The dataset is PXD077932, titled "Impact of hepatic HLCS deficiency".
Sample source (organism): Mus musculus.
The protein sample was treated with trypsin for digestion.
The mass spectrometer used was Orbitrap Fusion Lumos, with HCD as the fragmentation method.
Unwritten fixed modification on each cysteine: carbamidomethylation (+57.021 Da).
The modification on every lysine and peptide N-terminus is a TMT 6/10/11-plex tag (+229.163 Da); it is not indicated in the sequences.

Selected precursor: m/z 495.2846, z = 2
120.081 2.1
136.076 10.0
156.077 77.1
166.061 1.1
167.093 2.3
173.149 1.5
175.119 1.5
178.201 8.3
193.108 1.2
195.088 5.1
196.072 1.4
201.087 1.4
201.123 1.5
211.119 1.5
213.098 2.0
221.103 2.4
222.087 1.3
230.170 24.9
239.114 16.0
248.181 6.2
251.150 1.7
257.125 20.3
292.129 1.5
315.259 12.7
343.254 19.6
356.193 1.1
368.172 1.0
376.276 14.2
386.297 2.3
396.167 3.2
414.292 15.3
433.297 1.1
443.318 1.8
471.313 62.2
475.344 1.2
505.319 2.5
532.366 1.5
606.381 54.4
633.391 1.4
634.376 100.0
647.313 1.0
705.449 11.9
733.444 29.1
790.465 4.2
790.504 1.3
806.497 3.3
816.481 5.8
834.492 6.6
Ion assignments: 156.08 y1, 257.13 y2, 356.19 y3, 647.31 y6, 343.25 b1, 414.29 b2, 471.31 b3, 634.38 b4, 733.44 b5, 834.49 b6, 239.11 y2-H2O, 816.48 b6-H2O, 315.26 a1, 386.30 a2, 443.32 a3, 606.38 a4, 705.45 a5, 806.50 a6, 201.12 internal-VT, 292.13 internal-AGY, 136.08 imm. Y, 230.17 tag ion
Interpretation: IAGYVTH (high)
Modifications: only the fixed ones | Monoisotopic mass: 988.5545 Da | Bond coverage: 6 of 6 | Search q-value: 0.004 | Organism: Mus musculus | Cleavage: one end was not made by the enzyme | Stretches of unproven order: none